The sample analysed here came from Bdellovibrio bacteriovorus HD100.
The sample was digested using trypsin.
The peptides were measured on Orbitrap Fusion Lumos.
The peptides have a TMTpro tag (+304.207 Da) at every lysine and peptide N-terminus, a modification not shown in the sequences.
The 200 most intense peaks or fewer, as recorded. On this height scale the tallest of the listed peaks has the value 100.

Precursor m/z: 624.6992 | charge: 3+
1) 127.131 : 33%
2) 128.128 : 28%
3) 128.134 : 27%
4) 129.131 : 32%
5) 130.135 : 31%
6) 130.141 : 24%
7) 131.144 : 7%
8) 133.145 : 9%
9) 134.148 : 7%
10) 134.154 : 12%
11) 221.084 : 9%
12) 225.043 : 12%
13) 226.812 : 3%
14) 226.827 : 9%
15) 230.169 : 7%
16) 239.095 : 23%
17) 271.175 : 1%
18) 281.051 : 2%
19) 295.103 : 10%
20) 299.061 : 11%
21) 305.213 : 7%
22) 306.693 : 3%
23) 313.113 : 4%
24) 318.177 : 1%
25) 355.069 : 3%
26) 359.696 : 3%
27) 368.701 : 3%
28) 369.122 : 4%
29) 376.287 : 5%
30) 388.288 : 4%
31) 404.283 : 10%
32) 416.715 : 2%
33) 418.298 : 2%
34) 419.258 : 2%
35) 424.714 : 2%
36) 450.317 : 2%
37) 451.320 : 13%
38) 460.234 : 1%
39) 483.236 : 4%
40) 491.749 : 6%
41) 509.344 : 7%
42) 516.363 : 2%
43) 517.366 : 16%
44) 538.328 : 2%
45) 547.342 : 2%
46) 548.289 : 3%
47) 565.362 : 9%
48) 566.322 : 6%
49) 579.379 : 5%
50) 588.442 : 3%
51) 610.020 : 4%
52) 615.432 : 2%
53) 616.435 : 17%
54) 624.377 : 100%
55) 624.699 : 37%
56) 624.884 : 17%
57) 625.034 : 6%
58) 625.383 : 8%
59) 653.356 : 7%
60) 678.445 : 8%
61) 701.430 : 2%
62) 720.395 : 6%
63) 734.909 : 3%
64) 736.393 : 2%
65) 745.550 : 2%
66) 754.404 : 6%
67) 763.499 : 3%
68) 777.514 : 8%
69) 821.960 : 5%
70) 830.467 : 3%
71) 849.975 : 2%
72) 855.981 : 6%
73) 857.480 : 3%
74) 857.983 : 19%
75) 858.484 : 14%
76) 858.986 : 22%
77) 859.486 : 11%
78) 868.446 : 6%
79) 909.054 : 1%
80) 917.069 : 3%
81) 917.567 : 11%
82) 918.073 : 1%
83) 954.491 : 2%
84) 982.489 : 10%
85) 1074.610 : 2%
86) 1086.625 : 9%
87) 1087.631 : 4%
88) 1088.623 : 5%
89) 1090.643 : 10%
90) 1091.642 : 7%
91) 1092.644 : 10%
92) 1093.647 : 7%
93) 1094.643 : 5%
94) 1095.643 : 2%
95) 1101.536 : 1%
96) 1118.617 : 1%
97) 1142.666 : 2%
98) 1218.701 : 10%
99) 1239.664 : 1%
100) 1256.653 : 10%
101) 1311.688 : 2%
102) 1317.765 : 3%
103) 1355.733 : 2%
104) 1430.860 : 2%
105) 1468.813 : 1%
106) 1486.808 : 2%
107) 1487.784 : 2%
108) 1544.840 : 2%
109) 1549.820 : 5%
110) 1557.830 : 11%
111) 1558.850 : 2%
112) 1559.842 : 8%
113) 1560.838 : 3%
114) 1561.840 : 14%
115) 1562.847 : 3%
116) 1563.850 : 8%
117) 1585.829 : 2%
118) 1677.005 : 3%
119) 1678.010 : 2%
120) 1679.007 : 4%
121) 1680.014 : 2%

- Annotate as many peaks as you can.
  - 451.320: y1
- 565.362: y2
- 678.445: y3
- 777.514: y4
- 419.258: b2
- 566.322: b3
- 653.356: b4
- 754.404: b5
- 868.446: b6
- 982.489: b7
- 736.393: b5-H2O
- 538.328: a3
- 954.491: a7
- 624.699: p^3
- 305.213: whole tag
- 127.131: reporter ion
- 128.128: reporter ion
- 128.134: reporter ion
- 129.131: reporter ion
- 130.135: reporter ion
- 130.141: reporter ion
- 131.144: reporter ion
- 133.145: reporter ion
- 134.148: reporter ion
- 134.154: reporter ion
- 625.034: p^3 M+1

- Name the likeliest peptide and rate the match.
  - GGFSTNNIVLNK [very strong]

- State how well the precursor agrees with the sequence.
  The computed m/z is 624.6993; the error is therefore -0.2 ppm.